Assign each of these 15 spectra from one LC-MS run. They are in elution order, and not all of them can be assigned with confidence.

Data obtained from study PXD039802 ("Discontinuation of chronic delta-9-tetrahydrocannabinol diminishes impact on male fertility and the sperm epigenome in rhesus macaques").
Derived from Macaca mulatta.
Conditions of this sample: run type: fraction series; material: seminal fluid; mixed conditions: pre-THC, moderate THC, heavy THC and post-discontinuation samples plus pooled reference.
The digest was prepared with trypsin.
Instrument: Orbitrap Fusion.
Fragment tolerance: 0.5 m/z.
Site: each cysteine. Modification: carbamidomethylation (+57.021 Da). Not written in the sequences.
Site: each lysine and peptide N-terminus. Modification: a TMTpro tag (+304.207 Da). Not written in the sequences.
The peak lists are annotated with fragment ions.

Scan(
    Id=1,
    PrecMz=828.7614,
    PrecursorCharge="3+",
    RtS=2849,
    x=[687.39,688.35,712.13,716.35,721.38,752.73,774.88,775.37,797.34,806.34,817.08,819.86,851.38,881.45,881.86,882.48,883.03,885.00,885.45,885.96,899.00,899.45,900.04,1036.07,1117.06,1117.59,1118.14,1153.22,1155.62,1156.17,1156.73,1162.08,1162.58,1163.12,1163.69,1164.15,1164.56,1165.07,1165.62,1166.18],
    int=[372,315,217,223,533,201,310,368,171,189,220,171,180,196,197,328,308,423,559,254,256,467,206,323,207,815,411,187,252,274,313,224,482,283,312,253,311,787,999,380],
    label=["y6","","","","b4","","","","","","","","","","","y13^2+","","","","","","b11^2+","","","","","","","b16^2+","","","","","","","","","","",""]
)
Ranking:
- ATEDEGSEQ(deam)KIPEATNR (confidence 0.20)
- ATEDEGSEQKIPEATN(deam)R (confidence 0.05)
The doubt is over which residue is modified.

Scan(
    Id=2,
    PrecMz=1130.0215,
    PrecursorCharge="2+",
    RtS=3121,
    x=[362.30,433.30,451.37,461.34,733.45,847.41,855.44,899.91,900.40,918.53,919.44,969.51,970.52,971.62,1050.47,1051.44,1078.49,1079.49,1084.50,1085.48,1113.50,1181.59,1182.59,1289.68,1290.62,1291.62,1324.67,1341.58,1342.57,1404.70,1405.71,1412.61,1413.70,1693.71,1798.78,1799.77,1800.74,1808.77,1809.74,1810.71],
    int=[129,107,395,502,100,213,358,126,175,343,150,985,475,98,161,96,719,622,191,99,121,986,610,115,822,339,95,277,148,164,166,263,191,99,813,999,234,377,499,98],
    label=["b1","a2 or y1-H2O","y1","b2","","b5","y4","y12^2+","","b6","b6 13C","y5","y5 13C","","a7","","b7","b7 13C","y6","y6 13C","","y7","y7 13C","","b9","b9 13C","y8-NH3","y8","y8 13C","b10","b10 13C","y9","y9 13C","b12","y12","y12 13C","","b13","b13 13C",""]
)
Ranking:
- GVPCEACPN(deam)NCEDK (confidence 0.75)
- GVPCEACPNN(deam)CEDK (confidence 0.20)
The doubt is over which residue is modified.

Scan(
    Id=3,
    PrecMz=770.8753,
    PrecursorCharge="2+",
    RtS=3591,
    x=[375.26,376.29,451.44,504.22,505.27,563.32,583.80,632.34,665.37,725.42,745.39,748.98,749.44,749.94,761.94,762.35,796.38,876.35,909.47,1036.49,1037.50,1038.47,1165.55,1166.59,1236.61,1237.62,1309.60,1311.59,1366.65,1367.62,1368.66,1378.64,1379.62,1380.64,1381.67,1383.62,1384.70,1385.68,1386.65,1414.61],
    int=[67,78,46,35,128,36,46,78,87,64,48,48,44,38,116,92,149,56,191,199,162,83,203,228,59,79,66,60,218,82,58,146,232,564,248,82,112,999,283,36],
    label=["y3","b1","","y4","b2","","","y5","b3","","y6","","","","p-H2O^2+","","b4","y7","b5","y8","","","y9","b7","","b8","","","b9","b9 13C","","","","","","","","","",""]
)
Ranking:
- AECMLQQ(deam)AER (confidence 0.85)
- AECMLQ(deam)QAER (confidence 0.15)
The doubt is over which residue is modified.

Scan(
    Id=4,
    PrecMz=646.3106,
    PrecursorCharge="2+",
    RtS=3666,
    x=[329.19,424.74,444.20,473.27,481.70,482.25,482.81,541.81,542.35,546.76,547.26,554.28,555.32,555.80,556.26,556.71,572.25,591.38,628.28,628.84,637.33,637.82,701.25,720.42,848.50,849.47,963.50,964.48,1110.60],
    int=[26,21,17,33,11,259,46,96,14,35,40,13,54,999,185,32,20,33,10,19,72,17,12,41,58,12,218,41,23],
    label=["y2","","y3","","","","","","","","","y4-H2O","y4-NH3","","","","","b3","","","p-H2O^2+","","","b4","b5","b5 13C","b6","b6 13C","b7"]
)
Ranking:
- GTQEQDFY (confidence 0.99)

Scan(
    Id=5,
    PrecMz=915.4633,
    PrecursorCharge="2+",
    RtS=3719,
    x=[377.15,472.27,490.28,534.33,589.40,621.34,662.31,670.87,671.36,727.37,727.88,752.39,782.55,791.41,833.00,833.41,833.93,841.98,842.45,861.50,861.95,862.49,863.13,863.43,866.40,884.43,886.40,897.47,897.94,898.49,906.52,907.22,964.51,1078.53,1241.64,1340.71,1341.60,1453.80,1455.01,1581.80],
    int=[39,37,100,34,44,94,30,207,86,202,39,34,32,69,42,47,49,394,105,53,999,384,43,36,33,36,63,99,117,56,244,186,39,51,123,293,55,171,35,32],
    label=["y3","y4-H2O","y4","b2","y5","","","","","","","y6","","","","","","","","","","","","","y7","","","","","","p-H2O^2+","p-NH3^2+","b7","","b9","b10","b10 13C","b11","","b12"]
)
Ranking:
- TQGGSQTNYVLQTE (confidence 0.99)

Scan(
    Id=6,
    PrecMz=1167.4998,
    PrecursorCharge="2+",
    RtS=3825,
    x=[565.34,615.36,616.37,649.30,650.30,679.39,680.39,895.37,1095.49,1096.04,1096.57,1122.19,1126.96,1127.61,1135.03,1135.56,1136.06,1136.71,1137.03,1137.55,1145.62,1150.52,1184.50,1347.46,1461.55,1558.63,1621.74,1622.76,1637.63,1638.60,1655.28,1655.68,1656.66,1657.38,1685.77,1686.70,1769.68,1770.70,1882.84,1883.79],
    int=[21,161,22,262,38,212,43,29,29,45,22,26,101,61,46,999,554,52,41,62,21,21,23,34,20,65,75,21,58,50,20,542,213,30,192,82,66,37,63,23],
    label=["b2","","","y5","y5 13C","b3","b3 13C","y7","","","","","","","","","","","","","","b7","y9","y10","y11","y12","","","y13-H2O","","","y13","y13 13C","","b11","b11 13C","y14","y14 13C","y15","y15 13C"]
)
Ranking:
- M(ox)LNPPNYCEMDGQCER (confidence 0.99)

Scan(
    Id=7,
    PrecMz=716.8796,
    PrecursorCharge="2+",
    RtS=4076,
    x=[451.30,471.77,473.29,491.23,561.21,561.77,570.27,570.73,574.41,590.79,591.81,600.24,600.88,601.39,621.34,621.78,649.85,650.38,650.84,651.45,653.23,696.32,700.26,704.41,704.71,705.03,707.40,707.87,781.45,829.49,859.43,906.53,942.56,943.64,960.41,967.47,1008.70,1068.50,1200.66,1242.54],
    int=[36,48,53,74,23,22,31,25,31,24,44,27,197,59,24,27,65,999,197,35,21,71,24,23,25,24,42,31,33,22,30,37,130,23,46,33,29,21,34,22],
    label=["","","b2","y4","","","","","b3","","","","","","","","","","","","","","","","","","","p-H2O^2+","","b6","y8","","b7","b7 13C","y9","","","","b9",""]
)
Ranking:
- PATGPTIEEVD (confidence 0.90)

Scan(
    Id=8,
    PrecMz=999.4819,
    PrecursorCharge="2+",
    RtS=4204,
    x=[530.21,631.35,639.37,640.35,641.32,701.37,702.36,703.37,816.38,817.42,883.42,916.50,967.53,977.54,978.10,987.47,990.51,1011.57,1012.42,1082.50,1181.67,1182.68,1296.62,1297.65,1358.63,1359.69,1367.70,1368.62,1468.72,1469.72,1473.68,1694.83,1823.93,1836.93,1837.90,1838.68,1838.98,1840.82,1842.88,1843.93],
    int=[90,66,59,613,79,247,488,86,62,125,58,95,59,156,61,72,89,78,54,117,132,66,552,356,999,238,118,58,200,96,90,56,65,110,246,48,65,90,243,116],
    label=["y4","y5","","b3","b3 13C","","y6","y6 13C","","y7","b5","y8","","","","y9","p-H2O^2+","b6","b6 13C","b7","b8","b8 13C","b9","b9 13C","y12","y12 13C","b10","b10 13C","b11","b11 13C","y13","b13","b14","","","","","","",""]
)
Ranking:
- GYDGWQAVDATPQ(deam)ER (confidence 0.98)

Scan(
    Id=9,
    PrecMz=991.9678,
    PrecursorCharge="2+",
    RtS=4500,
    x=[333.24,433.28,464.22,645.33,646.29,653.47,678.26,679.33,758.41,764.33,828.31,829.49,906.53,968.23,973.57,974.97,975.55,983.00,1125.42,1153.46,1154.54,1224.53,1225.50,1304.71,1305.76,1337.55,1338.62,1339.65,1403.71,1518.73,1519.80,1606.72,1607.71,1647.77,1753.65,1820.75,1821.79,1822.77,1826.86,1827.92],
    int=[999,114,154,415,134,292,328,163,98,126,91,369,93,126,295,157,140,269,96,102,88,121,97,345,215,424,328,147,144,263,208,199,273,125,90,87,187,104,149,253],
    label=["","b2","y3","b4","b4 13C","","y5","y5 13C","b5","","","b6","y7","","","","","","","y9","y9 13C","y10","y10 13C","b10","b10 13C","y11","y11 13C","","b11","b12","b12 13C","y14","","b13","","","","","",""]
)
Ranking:
- AGPDLASCLDVDECR via the M+1 peak (confidence 0.99)

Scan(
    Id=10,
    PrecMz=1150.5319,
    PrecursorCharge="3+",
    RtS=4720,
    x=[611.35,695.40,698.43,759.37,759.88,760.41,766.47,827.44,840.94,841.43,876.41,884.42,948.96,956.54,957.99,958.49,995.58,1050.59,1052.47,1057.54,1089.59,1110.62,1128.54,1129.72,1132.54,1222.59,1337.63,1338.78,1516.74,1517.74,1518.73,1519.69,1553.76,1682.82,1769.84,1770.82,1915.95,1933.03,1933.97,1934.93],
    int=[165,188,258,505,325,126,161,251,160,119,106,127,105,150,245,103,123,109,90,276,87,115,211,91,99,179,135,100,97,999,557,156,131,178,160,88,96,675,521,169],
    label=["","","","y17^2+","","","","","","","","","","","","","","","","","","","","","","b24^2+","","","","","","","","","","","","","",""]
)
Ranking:
- EGAEAAGAAREGSEDPAGGAAGWAAGGGAGCSRGR via the M+1 peak (confidence 0.60)

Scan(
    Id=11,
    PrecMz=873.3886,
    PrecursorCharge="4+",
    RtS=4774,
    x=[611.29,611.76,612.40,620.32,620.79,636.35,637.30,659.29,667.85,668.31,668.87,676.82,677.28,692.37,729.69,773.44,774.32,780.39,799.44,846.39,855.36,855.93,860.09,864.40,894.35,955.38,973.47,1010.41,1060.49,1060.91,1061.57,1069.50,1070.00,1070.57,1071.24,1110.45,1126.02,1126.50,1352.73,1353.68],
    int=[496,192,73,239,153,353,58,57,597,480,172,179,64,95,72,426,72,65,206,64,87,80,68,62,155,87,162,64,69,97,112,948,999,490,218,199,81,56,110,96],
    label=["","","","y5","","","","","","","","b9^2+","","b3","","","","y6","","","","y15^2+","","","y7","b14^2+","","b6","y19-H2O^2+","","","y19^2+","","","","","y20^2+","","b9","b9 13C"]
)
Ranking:
- WSNTGCQTLPSQDEGPSEAFVNCDENSR via the M+1 peak (confidence 0.85)

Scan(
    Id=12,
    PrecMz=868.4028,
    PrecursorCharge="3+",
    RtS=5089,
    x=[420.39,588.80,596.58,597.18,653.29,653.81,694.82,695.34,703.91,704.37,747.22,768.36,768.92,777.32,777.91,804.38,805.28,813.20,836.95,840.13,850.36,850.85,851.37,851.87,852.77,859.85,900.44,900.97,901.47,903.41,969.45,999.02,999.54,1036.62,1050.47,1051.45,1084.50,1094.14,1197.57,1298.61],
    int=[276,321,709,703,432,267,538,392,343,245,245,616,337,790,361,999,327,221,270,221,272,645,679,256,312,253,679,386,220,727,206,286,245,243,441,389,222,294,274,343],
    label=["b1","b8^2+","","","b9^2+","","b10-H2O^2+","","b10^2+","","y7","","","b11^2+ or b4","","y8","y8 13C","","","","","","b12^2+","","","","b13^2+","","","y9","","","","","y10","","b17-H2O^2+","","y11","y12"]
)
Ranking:
- N(deam)GYHGDLNETFFVGDVDDGAR (confidence 0.70)
- NGYHGDLN(deam)ETFFVGDVDDGAR (confidence 0.15)
The doubt is over which residue is modified.

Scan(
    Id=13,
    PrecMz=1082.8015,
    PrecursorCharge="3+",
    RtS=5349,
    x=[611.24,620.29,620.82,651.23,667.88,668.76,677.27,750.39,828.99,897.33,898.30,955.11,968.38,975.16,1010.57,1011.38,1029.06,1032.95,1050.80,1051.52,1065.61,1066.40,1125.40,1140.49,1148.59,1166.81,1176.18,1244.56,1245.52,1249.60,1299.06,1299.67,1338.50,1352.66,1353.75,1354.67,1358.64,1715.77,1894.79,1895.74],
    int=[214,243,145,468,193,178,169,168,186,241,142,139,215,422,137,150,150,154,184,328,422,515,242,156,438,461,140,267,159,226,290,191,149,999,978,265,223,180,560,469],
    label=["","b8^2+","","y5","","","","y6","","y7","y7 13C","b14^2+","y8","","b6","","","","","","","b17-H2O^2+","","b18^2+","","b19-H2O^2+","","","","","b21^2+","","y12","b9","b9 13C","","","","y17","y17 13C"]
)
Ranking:
- WSNTGCQTLPSQDEGPSEAFVNCDEN (confidence 0.90)

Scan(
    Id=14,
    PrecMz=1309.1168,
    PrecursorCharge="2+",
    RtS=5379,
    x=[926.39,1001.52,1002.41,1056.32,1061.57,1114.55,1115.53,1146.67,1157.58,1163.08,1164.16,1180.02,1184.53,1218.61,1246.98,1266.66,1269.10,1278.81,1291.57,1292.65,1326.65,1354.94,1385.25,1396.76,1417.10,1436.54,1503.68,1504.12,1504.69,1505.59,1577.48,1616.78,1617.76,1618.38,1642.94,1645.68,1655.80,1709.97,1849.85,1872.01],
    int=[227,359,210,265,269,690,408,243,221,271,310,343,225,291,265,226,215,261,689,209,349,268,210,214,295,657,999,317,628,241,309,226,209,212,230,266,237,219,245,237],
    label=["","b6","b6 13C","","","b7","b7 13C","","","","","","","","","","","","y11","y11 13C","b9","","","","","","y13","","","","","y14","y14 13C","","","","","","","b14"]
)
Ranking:
- N(deam)DYATMLPDSTEIDQDTINR (confidence 0.50)

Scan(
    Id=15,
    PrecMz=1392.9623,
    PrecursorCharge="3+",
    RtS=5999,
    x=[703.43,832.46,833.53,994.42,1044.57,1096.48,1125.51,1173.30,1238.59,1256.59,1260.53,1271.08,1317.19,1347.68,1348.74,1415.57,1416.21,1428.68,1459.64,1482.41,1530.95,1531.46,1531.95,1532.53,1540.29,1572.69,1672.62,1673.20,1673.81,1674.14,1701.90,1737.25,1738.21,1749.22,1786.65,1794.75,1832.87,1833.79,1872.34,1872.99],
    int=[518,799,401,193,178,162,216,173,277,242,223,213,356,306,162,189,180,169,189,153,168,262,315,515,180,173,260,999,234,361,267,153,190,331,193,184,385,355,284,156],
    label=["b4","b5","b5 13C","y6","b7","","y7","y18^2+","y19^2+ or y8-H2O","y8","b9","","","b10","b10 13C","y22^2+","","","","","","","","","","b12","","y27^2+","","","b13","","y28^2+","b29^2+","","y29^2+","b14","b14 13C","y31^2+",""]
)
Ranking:
- EGVIEPDTDSPQEMGDEN(deam)AEITEEMMDQANDK (confidence 0.50)
- EGVIEPDTDSPQEMGDENAEITEEMMDQANDK via the M+1 peak (confidence 0.25)
The 1 Da shift has two readings: isotope or deamidation.